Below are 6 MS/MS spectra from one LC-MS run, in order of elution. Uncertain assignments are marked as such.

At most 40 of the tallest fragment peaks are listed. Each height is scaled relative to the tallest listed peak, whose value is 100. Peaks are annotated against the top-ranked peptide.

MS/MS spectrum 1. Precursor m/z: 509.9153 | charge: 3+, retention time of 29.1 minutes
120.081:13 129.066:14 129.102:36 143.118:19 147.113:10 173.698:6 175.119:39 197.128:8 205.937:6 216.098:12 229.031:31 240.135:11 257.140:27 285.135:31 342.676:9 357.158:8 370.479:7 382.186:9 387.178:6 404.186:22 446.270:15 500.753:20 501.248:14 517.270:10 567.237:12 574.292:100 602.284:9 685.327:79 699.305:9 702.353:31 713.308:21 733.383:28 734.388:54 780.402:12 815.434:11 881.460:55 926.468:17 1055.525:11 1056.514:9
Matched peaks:
y1 +R: 175.119
y3 +ND: 404.186
y4 +L: 517.270
y5 +G: 574.292
y6 +Q: 702.353
y7 +L: 815.434
y8 +Q[Ammonia-loss]: 926.468
b2 +TN: 216.098
b5 +EKE: 602.284
b6 +Q[Ammonia-loss]: 713.308
b6²⁺: 357.158
y6-NH3: 685.327
y6-H2O²⁺: 342.676
Best match: TNEKEQ[Ammonia-loss]LQGLNDR
Posterior probability: 0.85
Other contenders: nothing close

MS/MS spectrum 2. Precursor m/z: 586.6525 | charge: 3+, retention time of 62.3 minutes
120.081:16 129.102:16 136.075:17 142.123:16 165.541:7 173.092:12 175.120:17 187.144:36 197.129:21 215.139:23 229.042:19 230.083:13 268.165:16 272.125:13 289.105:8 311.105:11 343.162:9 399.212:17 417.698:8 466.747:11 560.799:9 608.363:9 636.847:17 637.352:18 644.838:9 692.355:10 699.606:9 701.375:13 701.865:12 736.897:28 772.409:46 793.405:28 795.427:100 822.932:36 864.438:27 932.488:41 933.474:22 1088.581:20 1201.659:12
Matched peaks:
y1 +R: 175.120
y3 +SH: 399.212
y6 +PWI: 795.427
y7 +H: 932.488
y7²⁺: 466.747
y8 +K[Formyl]: 1088.581
y9 +L: 1201.659
y10²⁺ +A: 636.847
y11²⁺ +E: 701.375
y12²⁺ +A: 736.897
y13²⁺ +A: 772.409
y14²⁺ +T: 822.932
b2 +IT: 215.139
b2-H2O: 197.129
b3-H2O: 268.165
a2: 187.144
internal TA: 173.092
internal AAE: 272.125
internal AAEA: 343.162
y10²⁺ 13C: 637.352
Best match: ITAAEALK[Formyl]HPWISHR
Posterior probability: 0.90
Other contenders: nothing close

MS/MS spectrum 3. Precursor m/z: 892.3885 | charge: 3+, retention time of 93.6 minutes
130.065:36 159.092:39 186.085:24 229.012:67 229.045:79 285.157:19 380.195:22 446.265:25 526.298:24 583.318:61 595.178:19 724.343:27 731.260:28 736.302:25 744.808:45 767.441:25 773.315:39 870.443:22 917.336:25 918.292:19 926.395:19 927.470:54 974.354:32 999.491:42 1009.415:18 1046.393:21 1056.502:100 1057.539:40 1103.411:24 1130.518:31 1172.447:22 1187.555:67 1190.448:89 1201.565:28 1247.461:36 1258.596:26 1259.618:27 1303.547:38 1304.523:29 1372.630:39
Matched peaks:
y3 +LE[Carbamidomethyl]K: 446.265
y4 +H: 583.318
y6 +AL: 767.441
y7 +C[Carbamidomethyl]: 927.470
y8 +E: 1056.502
y9 +M: 1187.555
y10 +A: 1258.596
y11 +N: 1372.630
b6: 731.260
b7 +W: 917.336
b8 +E: 1046.393
b10 +SG: 1190.448
b11 +L: 1303.547
b13²⁺ +NA: 744.808
b10-H2O: 1172.447
b13-NH3²⁺: 736.302
internal GLN: 285.157
immonium W: 159.092
Best match: KPDC[Carbamidomethyl]DDWESGLNAMEC[Carbamidomethyl]ALHLE[Carbamidomethyl]K
Posterior probability: 0.50
Other contenders: KPDC[Carbamidomethyl]DDWESGLNAMEC[Carbamidomethyl]ALH[Carbamidomethyl]LEK - 0.15; KPDC[Carbamidomethyl]DDWESGLNAMEC[Carbamidomethyl]ALHLEK[Carbamidomethyl] - 0.05

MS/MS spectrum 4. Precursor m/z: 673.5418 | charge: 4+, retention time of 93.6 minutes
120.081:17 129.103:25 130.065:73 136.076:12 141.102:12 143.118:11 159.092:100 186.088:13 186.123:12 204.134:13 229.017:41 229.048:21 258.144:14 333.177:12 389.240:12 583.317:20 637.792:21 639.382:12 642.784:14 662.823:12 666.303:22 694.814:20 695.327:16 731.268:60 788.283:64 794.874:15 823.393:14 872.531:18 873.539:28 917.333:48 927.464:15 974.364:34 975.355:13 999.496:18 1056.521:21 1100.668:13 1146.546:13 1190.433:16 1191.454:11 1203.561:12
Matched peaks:
y3 +LEK: 389.240
y4 +H[Carbamidomethyl]: 583.317
y7 +C[Carbamidomethyl]AL: 927.464
y8 +E: 1056.521
y9 +M[Oxidation]: 1203.561
y10²⁺ +A: 637.792
y11²⁺ +N: 694.814
y14²⁺ +SGL: 823.393
b6: 731.268
b7 +W: 917.333
b10 +ESG: 1190.433
y1-H2O: 129.103
y2-H2O: 258.144
immonium W: 159.092
Best match: KPDC[Carbamidomethyl]DDWESGLNAM[Oxidation]EC[Carbamidomethyl]ALH[Carbamidomethyl]LEK
Posterior probability: 0.35
Other contenders: KPDC[Carbamidomethyl]DDWESGLNAM[Oxidation]EC[Carbamidomethyl]ALHLEK[Carbamidomethyl] - 0.25; [Carbamidomethyl]-KPDC[Carbamidomethyl]DDWESGLNAM[Oxidation]EC[Carbamidomethyl]ALHLEK - 0.05

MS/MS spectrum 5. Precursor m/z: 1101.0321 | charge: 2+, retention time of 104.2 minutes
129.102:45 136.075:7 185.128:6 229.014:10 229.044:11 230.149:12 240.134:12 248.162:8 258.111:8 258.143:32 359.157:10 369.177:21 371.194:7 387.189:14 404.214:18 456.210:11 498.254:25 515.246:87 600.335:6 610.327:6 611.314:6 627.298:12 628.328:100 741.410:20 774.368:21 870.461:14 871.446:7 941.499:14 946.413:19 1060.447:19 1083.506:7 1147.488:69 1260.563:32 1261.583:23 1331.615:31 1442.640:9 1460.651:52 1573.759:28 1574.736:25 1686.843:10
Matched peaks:
y2 +TK: 248.162
y4 +SY: 498.254
y5 +E: 627.298
y6 +F: 774.368
y8 +GD: 946.413
y9 +N: 1060.447
y10 +S: 1147.488
y11 +I: 1260.563
y12 +A: 1331.615
y13 +E: 1460.651
y14 +I: 1573.759
y15 +L: 1686.843
b2 +[Carbamidomethyl]-VT: 258.143
b3 +E: 387.189
b4 +Q: 515.246
b5 +L: 628.328
b6 +I: 741.410
b7 +E: 870.461
b8 +A: 941.499
y13-H2O: 1442.640
b2-H2O: 240.134
b3-H2O: 369.177
b5-H2O: 610.327
b5-NH3: 611.314
a1: 129.102
a2: 230.149
a5: 600.335
internal AI: 185.128
internal TEQ: 359.157
internal EQL: 371.194
immonium Y: 136.075
Best match: [Carbamidomethyl]-VTEQLIEAISNGDFESYTK
Posterior probability: 0.70
Other contenders: nothing close

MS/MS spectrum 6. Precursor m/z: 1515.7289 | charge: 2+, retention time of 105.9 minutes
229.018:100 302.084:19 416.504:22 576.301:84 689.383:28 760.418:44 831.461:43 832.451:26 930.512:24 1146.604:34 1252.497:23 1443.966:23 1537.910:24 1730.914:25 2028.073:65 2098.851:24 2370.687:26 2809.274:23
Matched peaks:
y5: 576.301
y6 +I: 689.383
y7 +A: 760.418
y8 +A: 831.461
y9 +V: 930.512
y11 +SQ[Deamidated]: 1146.604
y16: 1730.914
y19 +PSL: 2028.073
Best match: SYSSSSGSLM[Oxidation]PSLENLDLSQ[Deamidated]VAAISNDLK
Posterior probability: 0.75
Other contenders: SYSSSSGSLM[Oxidation]PSLEN[Deamidated]LDLSQVAAISNDLK - 0.10

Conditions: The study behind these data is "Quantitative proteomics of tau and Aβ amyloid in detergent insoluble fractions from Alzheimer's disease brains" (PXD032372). Taxonomy: Homo sapiens. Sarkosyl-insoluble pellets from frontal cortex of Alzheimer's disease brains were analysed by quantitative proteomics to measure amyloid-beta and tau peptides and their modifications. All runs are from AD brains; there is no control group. Sample details: material: frontal cortex; clinical group: Alzheimer's disease. Proteolysis was carried out with trypsin. Peptides were fragmented with HCD and the spectra were recorded on Orbitrap Eclipse.